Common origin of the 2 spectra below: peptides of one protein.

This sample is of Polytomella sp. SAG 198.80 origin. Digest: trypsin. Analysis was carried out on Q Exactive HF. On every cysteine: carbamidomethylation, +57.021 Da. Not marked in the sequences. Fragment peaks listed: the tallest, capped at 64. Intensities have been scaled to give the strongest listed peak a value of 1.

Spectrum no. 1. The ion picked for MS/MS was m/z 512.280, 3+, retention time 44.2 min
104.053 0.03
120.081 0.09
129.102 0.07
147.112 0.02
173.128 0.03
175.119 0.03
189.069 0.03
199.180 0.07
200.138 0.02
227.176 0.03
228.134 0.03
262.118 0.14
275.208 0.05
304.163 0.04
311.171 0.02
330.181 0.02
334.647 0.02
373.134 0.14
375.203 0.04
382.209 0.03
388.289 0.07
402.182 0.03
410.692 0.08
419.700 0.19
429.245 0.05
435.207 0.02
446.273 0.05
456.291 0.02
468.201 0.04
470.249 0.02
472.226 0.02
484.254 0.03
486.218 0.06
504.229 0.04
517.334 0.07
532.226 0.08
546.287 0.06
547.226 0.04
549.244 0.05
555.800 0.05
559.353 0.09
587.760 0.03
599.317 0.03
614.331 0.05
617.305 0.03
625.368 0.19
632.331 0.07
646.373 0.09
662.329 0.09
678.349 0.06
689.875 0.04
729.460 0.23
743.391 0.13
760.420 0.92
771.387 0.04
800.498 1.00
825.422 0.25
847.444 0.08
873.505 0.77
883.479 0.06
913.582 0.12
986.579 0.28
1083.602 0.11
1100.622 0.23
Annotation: 147.112 [y1] | 275.208 [y2] | 388.289 [y3] | 517.334 [y4] | 646.373 [y5] | 760.420 [y6] | 873.505 [y7] | 986.579 [y8] | 1100.622 [y9] | 189.069 [b2] | 435.207 [b4] | 549.244 [b5] | 662.329 [b6] | 129.102 [y1-H2O] | 743.391 [y6-NH3] | 1083.602 [y9-NH3] | 532.226 [b5-NH3] | 199.180 [II-CO internal] | 200.138 [NI-CO internal] | 227.176 [II internal] | 228.134 [NI internal] | 262.118 [FN internal] | 304.163 [GVF internal] | 373.134 [NEE internal] | 375.203 [FNI internal] | 486.218 [INEE internal] | 104.053 [Imm-M] | 120.081 [Imm-F]
Candidate peptides:
- MGVFNIINEELKK: firm, 99%

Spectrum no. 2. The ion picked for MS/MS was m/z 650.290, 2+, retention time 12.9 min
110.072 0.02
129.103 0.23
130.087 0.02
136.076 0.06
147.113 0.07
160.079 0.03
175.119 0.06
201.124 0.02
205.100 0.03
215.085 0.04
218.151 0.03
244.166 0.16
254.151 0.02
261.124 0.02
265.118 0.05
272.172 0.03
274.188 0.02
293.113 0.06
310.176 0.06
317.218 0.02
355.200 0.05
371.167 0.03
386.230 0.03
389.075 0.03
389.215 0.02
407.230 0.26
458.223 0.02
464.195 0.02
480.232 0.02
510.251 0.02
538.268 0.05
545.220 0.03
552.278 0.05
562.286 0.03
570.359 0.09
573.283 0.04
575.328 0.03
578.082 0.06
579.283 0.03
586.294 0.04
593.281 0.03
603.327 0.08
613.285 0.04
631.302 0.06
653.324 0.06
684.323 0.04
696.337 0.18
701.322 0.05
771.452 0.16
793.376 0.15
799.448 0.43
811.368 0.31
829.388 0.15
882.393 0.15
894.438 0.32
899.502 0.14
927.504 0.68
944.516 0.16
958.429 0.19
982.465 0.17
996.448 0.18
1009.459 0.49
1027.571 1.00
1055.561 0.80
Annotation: 147.113 [y1] | 310.176 [y2] | 407.230 [y3] | 538.268 [y4] | 696.337 [y6] | 811.368 [y7] | 882.393 [y8] | 996.448 [y9] | 129.103 [y1-H2O] | 130.087 [y1-NH3] | 389.215 [y3-H2O] | 215.085 [b2-H2O] | 205.100 [a2] | 136.076 [Imm-Y]
Candidate peptides:
- MTANADGTMPYK: firm, 99%

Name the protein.
Uncharacterized protein (PPAR00522_LOCUS8147, A0A6U0UXS4, Polytomella parva).

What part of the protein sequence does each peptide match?
MGVFNIINEELKK (84-96), MTANADGTMPYK (236-247).

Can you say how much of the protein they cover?
25/299 residues (8%).